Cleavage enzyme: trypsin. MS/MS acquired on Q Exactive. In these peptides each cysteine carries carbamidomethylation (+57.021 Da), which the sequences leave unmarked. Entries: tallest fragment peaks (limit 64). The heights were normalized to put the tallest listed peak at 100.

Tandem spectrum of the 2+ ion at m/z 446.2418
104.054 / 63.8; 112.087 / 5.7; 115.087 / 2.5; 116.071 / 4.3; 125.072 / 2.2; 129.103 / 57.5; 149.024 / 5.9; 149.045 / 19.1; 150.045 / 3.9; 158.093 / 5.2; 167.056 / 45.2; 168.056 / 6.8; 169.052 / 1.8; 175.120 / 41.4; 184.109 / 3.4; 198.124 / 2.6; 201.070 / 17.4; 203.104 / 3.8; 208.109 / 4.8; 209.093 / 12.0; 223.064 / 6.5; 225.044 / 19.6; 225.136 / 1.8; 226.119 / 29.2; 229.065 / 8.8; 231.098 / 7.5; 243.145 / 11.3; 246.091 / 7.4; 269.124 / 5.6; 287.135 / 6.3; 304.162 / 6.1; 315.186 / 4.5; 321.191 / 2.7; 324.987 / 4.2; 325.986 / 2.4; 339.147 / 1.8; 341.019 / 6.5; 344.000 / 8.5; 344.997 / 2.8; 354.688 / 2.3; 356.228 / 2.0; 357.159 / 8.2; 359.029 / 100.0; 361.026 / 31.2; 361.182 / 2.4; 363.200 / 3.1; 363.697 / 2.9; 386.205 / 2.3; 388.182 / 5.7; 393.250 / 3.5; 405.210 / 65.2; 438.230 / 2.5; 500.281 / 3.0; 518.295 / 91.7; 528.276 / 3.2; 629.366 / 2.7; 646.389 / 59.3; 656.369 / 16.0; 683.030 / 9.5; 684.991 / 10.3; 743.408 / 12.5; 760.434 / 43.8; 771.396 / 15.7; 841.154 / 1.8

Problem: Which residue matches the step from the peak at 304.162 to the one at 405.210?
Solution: The separation is 101.048, consistent with threonine (T) at residue mass 101.048.

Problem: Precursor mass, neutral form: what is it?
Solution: The neutral mass is 890.469 Da, from (m/z − 1.00728) × 2.

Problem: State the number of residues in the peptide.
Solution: The peptide is 7 residues long.

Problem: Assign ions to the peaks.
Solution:
104.05  M immonium
112.09  R-NH3 immonium
158.09  y1-NH3
175.12  y1
203.10  int(TE-CO)
229.07  b2-NH3
231.10  int(TE)
243.15  int(NK)
246.09  b2
287.14  y2-NH3
304.16  y2
315.19  y5-NH3++
356.23  int(NKI)
357.16  b3-NH3
388.18  y3-NH3
405.21  y3
500.28  y4-H2O
518.30  y4
629.37  y5-NH3
646.39  y5
743.41  y6-NH3
760.43  y6

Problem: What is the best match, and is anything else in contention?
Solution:
* MNKITER | 99%

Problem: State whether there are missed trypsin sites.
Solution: n = 1; after K3.